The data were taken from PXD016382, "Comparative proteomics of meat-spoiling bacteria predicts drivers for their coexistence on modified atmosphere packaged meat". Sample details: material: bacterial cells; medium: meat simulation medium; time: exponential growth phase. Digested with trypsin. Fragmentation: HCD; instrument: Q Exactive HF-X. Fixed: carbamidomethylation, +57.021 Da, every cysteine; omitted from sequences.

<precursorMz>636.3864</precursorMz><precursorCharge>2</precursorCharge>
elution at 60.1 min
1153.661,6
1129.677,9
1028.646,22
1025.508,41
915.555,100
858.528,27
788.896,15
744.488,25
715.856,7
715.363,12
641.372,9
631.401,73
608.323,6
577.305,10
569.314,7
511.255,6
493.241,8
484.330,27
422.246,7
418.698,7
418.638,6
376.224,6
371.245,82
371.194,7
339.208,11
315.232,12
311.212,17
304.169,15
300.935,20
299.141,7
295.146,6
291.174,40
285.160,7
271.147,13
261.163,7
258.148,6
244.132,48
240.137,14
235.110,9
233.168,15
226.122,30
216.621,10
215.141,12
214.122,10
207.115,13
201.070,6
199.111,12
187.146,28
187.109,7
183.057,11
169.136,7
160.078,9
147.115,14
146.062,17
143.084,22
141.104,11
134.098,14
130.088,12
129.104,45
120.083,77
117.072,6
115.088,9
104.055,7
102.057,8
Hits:
1) AATLGNLFIPRV (99%)
Error: +14.5 ppm
Share of listed intensity explained: 55%
Bond coverage: 8 of 11
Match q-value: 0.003
Observed mass: 1270.758 Da
Order not shown by the fragments: P10-V12
Fragment assignments:
  115.09 a2
  120.08 Imm-F
  143.08 b2
  187.15 int. TL-CO
  215.14 int. TL
  226.12 b3-H2O
  233.17 int. LF-CO
  244.13 b3
  261.16 int. LF
  285.16 int. LGN
  339.21 b4-H2O
  371.25 y3
  484.33 y4
  511.26 b6-NH3
  631.40 y5
  641.37 b7
  744.49 y6
  858.53 y7
  915.56 y8
  1028.65 y9
  1129.68 y10